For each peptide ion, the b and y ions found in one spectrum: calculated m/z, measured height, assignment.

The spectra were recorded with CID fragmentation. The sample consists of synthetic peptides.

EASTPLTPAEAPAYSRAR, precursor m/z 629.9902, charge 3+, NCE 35
(201.087, 2%) b2
(245.148, 1%) y4²⁺
(246.156, 1%) y2
(288.119, 1%) b3
(362.198, 1%) y6²⁺
(389.167, 7%) b4
(402.257, 1%) y3
(410.725, 1%) y7²⁺
(446.243, 6%) y8²⁺
(486.219, 1%) b5
(510.765, 1%) y9²⁺
(546.283, 1%) y10²⁺
(599.304, 4%) b6
(645.333, 100%) y12²⁺
(652.353, 1%) y5
(700.351, 2%) b7
(723.390, 1%) y6
(797.404, 1%) b8
(800.926, 26%) y15²⁺
(820.442, 1%) y7
(821.907, 1%) b16²⁺
(844.442, 69%) y16²⁺
(857.426, 1%) b17²⁺
(868.441, 1%) b9
(891.480, 1%) y8
(997.484, 1%) b10
(1020.522, 1%) y9
(1402.744, 1%) y13

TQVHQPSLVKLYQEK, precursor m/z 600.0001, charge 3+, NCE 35
(230.114, 23%) b2
(233.624, 1%) b4²⁺
(276.155, 4%) y2
(284.142, 1%) y4²⁺
(297.653, 1%) b5²⁺
(329.182, 8%) b3
(346.180, 1%) b6²⁺
(389.696, 2%) b7²⁺
(404.214, 9%) y3
(404.732, 9%) y6²⁺
(446.238, 3%) b8²⁺
(454.266, 9%) y7²⁺
(466.241, 8%) b4
(495.772, 4%) b9²⁺
(510.808, 1%) y8²⁺
(554.324, 5%) y9²⁺
(559.819, 3%) b10²⁺
(567.277, 24%) y4
(594.299, 10%) b5
(602.850, 1%) y10²⁺
(616.362, 6%) b11²⁺
(666.880, 12%) y11²⁺
(680.361, 29%) y5
(691.352, 2%) b6
(697.893, 3%) b12²⁺
(735.409, 87%) y12²⁺
(761.922, 6%) b13²⁺
(778.384, 3%) b7
(784.943, 100%) y13²⁺
(808.456, 24%) y6
(826.444, 10%) b14²⁺
(848.973, 2%) y14²⁺
(891.468, 11%) b8
(907.525, 8%) y7
(990.537, 18%) b9
(1020.609, 1%) y8
(1107.641, 1%) y9
(1118.632, 1%) b10
(1204.694, 18%) y10
(1332.752, 3%) y11

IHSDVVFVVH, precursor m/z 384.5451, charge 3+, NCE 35
(126.079, 1%) b2²⁺
(128.076, 1%) y2²⁺
(156.077, 61%) y1
(169.595, 1%) b3²⁺
(177.610, 1%) y3²⁺
(227.108, 3%) b4²⁺
(251.145, 44%) y4²⁺
(251.150, 44%) b2
(255.145, 5%) y2
(276.642, 3%) b5²⁺
(300.679, 20%) y5²⁺
(326.177, 49%) b6²⁺
(338.182, 3%) b3
(350.213, 4%) y6²⁺
(354.214, 26%) y3
(399.711, 14%) b7²⁺
(407.727, 2%) y7²⁺
(449.245, 4%) b8²⁺
(451.243, 2%) y8²⁺
(453.209, 4%) b4
(498.779, 100%) b9²⁺
(501.282, 95%) y4
(552.278, 57%) b5
(600.350, 4%) y5
(651.346, 20%) b6
(699.419, 1%) y6
(798.414, 1%) b7
(897.483, 1%) b8
(901.478, 1%) y8

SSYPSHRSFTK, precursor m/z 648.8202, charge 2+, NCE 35
(248.160, 4%) y2
(330.143, 1%) b6²⁺
(338.135, 1%) b3
(388.214, 2%) y6²⁺
(395.229, 2%) y3
(408.193, 1%) b7²⁺
(431.730, 3%) y7²⁺
(435.187, 1%) b4
(451.709, 1%) b8²⁺
(480.257, 100%) y8²⁺
(482.261, 7%) y4
(522.219, 1%) b5
(525.244, 5%) b9²⁺
(561.788, 50%) y9²⁺
(575.767, 15%) b10²⁺
(605.304, 7%) y10²⁺
(638.362, 7%) y5
(659.278, 1%) b6
(775.421, 8%) y6
(815.379, 6%) b7
(862.453, 11%) y7
(902.411, 2%) b8
(959.506, 46%) y8
(1049.480, 9%) b9
(1122.569, 2%) y9
(1150.528, 4%) b10
(1209.601, 1%) y10

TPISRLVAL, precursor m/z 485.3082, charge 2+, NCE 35
(199.108, 9%) b2
(203.139, 36%) y2
(278.166, 1%) b5²⁺
(286.200, 1%) y5²⁺
(302.207, 4%) y3
(312.192, 11%) b3
(334.708, 9%) b6²⁺
(384.242, 38%) b7²⁺
(386.258, 17%) y7²⁺
(399.224, 4%) b4
(415.292, 2%) y4
(419.761, 100%) b8²⁺
(434.784, 75%) y8²⁺
(555.325, 6%) b5
(571.393, 7%) y5
(658.425, 37%) y6
(668.409, 19%) b6
(767.477, 78%) b7
(771.509, 34%) y7
(838.515, 23%) b8
(868.561, 3%) y8

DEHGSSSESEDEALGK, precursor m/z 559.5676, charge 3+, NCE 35
(204.134, 31%) y2
(245.077, 4%) b2
(259.153, 1%) y5²⁺
(263.598, 1%) b5²⁺
(307.114, 1%) b6²⁺
(317.218, 17%) y3
(350.630, 2%) b7²⁺
(381.187, 7%) y7²⁺
(382.136, 2%) b3
(388.255, 27%) y4
(415.152, 46%) b8²⁺
(424.703, 59%) y8²⁺
(439.157, 1%) b4
(458.668, 29%) b9²⁺
(489.225, 8%) y9²⁺
(517.298, 20%) y5
(523.189, 64%) b10²⁺
(526.189, 7%) b5
(532.741, 9%) y10²⁺
(576.257, 1%) y11²⁺
(580.702, 20%) b11²⁺
(613.221, 8%) b6
(632.325, 85%) y6
(645.224, 17%) b12²⁺
(648.284, 1%) y13²⁺
(680.742, 37%) b13²⁺
(700.253, 15%) b7
(716.813, 4%) y14²⁺
(737.284, 100%) b14²⁺
(761.368, 34%) y7
(765.795, 14%) b15²⁺
(781.334, 2%) y15²⁺
(829.296, 41%) b8
(848.400, 46%) y8
(916.328, 9%) b9
(977.442, 3%) y9
(1045.370, 2%) b10
(1064.474, 1%) y10
(1160.397, 1%) b11
(1360.477, 2%) b13